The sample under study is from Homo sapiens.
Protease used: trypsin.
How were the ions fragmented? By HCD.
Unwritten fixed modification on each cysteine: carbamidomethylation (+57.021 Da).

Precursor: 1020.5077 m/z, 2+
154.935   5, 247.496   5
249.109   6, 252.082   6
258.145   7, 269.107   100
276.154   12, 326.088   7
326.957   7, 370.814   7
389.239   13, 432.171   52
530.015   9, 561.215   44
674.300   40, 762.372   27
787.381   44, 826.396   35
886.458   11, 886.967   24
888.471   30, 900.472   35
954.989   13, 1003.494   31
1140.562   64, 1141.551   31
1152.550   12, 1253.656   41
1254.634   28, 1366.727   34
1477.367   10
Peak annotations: 276.15 -> y2 +EK, 389.24 -> y3 +I, 888.47 -> y7, 1003.49 -> y8 +D, 1140.56 -> y9 +H, 1253.66 -> y10 +I, 1366.73 -> y11 +L, 886.46 -> y14++ +YEI, 954.99 -> y15++ +H, 269.11 -> b2 +MH, 432.17 -> b3 +Y, 561.22 -> b4 +E, 674.30 -> b5 +I, 787.38 -> b6 +L, 900.47 -> b7 +I, 1152.55 -> b9 +HD, 826.40 -> b13++, 258.15 -> y2-H2O
First choice: MHYEILIHDLQEEIEK
Probability correct: 99%
Formula: C91H142N22O29S; Calculated mass: 2039.0034 Da; Matched intensity: 78%; Backbone bonds with an ion: 11 of 15; Taxon: Homo sapiens